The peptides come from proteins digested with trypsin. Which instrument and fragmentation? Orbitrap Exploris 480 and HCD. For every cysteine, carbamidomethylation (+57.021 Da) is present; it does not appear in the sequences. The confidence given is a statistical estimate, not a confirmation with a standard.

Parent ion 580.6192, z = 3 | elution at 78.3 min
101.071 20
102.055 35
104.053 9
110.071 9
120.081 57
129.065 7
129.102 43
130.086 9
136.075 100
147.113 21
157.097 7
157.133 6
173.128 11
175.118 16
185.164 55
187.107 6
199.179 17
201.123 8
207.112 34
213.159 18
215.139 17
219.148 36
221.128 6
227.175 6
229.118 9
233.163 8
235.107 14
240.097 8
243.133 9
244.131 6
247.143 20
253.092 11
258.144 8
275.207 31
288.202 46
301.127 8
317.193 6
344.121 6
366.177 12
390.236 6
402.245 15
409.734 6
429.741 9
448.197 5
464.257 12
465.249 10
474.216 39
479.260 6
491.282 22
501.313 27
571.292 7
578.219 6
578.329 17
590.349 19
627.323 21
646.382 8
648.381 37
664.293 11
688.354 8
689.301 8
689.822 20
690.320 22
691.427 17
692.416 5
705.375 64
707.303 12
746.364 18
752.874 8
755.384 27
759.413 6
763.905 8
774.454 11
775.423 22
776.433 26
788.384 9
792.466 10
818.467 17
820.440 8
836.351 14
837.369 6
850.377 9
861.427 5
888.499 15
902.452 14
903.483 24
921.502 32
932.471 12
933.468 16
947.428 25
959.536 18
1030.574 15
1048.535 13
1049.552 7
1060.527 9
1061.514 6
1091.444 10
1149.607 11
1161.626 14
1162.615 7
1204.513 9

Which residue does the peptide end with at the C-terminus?
R = arginine.

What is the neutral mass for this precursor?
Computed: 1738.836 Da. Method: (m/z − 1.00728) × 3.

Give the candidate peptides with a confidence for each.
#1 YHFTSAEQQFVNLR, probability 0.99

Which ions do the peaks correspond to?
- y1, 175.118
- y2, 288.202
- y3, 402.245
- y4, 501.313
- y5, 648.381
- y6, 776.433
- b2, 301.127
- b3, 448.197
- b7, 836.351
- y6-NH3, 759.413
- b6-H2O, 689.301
- imm(Q), 101.071
- imm(E), 102.055
- imm(H), 110.071
- imm(F), 120.081
- imm(Y), 136.075
Apparently also in the isolation window: VIDHLLTEIDVTDKK, charge 3, m/z 580.32; its peaks: y1 147.113, b2 213.159, y2 275.207, y3 390.236, y4 491.282, b5 578.329, y5 590.349, y6 705.375, b8 921.502, b10 1149.607, y10 1161.626